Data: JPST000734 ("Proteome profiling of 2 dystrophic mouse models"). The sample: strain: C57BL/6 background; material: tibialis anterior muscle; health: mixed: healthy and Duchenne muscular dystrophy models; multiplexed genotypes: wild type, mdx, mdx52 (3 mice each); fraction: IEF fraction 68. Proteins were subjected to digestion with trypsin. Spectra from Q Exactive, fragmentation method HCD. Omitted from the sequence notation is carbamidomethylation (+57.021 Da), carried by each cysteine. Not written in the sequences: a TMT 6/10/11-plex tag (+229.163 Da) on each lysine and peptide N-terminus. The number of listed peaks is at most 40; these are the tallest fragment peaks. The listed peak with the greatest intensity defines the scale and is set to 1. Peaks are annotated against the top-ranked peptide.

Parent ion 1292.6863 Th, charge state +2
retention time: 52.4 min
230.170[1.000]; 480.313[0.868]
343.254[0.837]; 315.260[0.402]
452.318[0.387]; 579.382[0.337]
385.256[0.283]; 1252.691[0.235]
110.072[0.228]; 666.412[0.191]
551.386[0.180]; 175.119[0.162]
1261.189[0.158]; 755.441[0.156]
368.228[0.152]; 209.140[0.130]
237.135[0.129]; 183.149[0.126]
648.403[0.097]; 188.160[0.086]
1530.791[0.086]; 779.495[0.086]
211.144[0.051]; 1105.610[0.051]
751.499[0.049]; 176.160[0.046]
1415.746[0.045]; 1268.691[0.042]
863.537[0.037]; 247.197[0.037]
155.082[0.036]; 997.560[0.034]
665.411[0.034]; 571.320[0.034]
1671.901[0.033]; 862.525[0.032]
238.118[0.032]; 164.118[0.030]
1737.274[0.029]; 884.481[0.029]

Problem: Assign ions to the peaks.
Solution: 175.119 is y1, 385.256 is y3, 571.320 is y5, 755.441 is y7, 884.481 is y8, 997.560 is y9, 1252.691 is y12, 1415.746 is y13, 343.254 is b1, 480.313 is b2, 579.382 is b3, 666.412 is b4, 779.495 is b5, 368.228 is y3-NH3, 648.403 is b4-H2O, 1268.691 is b9-CH4SO, 315.260 is a1, 452.318 is a2, 551.386 is a3, 751.499 is a5, 155.082 is internal PG, 183.149 is internal PI-CO, 209.140 is internal HV-CO, 211.144 is internal PI, 237.135 is internal HV, 110.072 is immonium H, 230.170 is intact tag

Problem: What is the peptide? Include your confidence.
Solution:
1. LHVSLM(+15.99)ENYPGTLEALGEPIR | 99%